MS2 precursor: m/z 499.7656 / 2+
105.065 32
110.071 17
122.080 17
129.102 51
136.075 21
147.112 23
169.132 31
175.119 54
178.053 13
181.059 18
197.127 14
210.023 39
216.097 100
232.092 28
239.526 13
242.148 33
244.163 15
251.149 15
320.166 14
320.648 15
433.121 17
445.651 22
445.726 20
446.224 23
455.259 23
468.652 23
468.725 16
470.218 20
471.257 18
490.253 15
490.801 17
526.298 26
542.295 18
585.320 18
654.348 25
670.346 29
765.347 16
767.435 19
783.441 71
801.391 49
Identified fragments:
m/z 129.102: y1-H2O
m/z 147.112: y1
m/z 216.097: b2
m/z 244.163: y2
m/z 471.257: y4
m/z 542.295: y5
m/z 670.346: y6
m/z 783.441: y7
Candidate: SQIQAP(+15.99)NPK (uncertain); else SQIQAPNP(+15.99)K (outside chance)
The doubt is over which residue is modified.
Precursor neutral mass: 997.517 Da

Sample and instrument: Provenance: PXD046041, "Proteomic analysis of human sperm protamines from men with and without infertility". The origin of the sample is Homo sapiens. Sample details: material: sperm; extract: acid-extracted protamines, gel bands of protamine 1 and 2. The digesting enzyme was trypsin. Instrument | Orbitrap Fusion Lumos.